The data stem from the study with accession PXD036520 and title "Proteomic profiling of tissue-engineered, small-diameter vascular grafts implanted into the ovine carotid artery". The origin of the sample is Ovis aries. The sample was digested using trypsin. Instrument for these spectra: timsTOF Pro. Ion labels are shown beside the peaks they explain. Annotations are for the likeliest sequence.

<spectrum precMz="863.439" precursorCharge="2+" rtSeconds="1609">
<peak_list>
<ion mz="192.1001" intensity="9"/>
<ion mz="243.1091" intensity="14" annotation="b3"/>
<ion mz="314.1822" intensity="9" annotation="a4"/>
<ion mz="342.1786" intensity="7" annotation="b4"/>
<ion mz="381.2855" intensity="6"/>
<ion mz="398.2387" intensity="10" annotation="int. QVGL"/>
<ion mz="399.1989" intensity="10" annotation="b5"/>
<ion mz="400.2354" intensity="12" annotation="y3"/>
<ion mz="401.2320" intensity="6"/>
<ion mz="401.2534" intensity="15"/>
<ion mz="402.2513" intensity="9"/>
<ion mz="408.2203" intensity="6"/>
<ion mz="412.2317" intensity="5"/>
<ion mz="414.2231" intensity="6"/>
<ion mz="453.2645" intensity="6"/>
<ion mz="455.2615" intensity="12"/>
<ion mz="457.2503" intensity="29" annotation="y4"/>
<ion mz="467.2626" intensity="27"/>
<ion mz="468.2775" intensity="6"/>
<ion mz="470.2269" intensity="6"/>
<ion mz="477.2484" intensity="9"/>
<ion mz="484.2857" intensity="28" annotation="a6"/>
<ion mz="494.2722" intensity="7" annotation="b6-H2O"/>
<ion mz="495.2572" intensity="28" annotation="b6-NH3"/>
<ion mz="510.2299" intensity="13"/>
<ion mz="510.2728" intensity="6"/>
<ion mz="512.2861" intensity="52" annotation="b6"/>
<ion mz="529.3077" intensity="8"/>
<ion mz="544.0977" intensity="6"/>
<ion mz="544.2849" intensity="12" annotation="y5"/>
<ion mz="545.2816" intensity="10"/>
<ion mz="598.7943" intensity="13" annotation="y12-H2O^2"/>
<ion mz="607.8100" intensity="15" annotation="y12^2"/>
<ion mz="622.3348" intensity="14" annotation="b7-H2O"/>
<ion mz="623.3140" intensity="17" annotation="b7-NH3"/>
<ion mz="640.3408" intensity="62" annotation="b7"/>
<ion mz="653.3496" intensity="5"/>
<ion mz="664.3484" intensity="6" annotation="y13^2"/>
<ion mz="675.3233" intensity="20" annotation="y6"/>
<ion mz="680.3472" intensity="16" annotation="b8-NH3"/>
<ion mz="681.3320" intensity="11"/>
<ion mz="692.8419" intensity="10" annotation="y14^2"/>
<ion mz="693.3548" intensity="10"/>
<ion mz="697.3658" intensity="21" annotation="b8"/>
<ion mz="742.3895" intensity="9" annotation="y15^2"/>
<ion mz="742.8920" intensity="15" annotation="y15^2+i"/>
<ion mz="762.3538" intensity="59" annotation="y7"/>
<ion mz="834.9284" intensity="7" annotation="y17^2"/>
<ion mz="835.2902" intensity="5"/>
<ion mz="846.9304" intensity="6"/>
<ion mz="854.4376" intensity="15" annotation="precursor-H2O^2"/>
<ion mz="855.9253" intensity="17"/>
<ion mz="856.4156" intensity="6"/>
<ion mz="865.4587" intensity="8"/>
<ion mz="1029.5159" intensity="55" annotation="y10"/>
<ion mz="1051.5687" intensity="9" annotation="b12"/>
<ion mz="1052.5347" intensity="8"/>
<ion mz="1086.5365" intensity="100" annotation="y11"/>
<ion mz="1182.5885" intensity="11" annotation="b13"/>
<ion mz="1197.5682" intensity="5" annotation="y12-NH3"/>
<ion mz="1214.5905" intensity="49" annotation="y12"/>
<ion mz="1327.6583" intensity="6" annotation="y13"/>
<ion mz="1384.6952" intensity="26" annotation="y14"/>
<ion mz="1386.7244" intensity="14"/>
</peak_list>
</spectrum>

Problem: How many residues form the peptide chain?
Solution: Number of residues: 18.

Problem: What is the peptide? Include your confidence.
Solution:
- GGQVGLQGPGLSMSGPQR | 99%

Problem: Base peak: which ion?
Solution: You are looking at y11 at m/z 1086.5365, which corresponds to the last 11 residues (GPGLSMSGPQR), charge 1+.

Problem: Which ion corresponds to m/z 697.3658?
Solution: The peak at m/z 697.3658 comes from b8, that is, the first 8 residues (GGQVGLQG), charge 1+.